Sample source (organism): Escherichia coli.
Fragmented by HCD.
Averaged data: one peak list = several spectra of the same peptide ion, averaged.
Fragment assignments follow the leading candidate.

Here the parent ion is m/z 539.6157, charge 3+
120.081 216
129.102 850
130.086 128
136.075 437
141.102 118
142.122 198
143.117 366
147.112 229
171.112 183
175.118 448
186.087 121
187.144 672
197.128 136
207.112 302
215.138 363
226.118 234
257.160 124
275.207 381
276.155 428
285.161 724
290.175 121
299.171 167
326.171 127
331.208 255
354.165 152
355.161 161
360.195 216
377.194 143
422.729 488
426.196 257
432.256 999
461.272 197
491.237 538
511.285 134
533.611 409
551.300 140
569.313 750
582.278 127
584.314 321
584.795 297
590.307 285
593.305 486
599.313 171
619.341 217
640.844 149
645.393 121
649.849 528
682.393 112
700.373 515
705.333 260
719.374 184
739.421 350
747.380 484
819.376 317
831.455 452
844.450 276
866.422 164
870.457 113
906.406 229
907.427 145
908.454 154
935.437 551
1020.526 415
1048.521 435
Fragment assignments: 175.118 [y1 +R], 331.208 [y3 +VG], 432.256 [y4 +T], 569.313 [y5 +H], 285.161 [y5^2], 682.393 [y6 +L], 739.421 [y7 +G], 870.457 [y8 +M], 584.314 [b5], 747.380 [b6 +Y], 935.437 [b8 +MG], 1048.521 [b9 +L], 551.300 [y5-18], 276.155 [y5-18^2], 719.374 [a6], 1020.526 [a9], 533.611 [parent-18^3], 136.075 [imm Y]
Leading candidate: LREQGYMGLHTVGR (secure)
Modified residues: none
Protein's organism: Escherichia coli
Order not shown by the fragments: L1-G5, V12-G13